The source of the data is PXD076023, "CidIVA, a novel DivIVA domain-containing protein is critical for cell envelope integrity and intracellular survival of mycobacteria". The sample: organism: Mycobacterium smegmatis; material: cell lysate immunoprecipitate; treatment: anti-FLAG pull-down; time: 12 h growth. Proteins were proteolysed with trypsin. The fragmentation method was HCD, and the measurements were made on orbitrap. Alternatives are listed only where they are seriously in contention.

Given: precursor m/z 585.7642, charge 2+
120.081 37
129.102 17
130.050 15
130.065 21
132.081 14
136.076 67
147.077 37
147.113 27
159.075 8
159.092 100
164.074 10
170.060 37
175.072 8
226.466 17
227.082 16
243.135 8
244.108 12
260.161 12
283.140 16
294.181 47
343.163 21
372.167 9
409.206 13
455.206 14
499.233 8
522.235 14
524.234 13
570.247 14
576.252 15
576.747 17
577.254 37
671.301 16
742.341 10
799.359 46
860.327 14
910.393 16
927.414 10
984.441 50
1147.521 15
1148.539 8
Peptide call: WGQGAFDDFK (0.99)
Modifications: none
Calculated monoisotopic mass: 1169.5142 Da
Backbone bonds with an ion: 9 of 9
Precursor neutral mass: 1169.514 Da
Ion assignments: y1 (147.113); y2 (294.181); y3 (409.206); y4 (524.234); y5 (671.301); y6 (742.341); y7 (799.359); y8 (927.414); y9 (984.441); b2 (244.108); b3 (372.167); y1-18 (129.102); y8-17 (910.393); y8-18^2 (455.206); b8-17 (860.327); parent-17^2 (577.254); immonium F (120.081); immonium W (159.092)